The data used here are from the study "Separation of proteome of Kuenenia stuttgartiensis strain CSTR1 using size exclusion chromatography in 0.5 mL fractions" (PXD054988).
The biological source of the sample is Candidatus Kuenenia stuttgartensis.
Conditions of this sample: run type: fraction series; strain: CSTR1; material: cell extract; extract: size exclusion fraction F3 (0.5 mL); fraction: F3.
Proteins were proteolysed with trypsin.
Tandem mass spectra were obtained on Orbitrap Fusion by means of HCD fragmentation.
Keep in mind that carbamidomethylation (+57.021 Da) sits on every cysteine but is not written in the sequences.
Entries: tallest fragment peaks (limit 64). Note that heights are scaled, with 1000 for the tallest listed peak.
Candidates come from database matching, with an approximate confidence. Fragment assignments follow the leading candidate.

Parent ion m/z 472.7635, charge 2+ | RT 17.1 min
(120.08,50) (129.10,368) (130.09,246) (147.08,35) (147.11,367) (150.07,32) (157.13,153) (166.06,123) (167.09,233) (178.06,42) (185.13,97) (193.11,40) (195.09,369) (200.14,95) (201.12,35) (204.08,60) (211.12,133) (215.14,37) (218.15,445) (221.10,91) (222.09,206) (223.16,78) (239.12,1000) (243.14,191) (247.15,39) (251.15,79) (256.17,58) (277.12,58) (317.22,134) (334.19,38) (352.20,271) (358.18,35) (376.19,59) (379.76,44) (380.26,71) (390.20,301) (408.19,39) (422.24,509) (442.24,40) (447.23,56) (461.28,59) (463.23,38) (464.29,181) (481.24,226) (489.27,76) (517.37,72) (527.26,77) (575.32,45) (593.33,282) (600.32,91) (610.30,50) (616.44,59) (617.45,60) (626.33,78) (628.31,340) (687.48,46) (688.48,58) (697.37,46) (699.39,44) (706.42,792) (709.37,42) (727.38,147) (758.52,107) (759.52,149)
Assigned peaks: 147.11 = y1 | 218.15 = y2 | 317.22 = y3 | 464.29 = y4 | 593.33 = y5 | 706.42 = y6 | 422.24 = y7^2 | 239.12 = b2 | 352.20 = b3 | 481.24 = b4 | 628.31 = b5 | 727.38 = b6 | 129.10 = y1-H2O | 130.09 = y1-NH3 | 200.14 = y2-H2O | 201.12 = y2-NH3 | 575.32 = y5-H2O | 221.10 = b2-H2O | 334.19 = b3-H2O | 463.23 = b4-H2O | 610.30 = b5-H2O | 709.37 = b6-H2O | 211.12 = a2 | 600.32 = a5 | 699.39 = a6 | 215.14 = internal-IE-CO | 223.16 = internal-HI-CO | 243.14 = internal-IE | 247.15 = internal-FV | 251.15 = internal-HI | 277.12 = internal-EF | 358.18 = internal-EFV-H2O | 376.19 = internal-EFV | 390.20 = internal-IEF | 447.23 = internal-EFVA | 489.27 = internal-IEFV | 527.26 = internal-HIEF | 120.08 = imm(F)
Match: THIEFVAK
Match probability: 99%
Close rivals: -
Mods: none | Explained intensity: 75% | Backbone bonds with an ion: 7 of 7 | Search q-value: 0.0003 | Species: Kuenenia stuttgartiensis | Neutral mass: 943.512 Da | Order taken from the database: none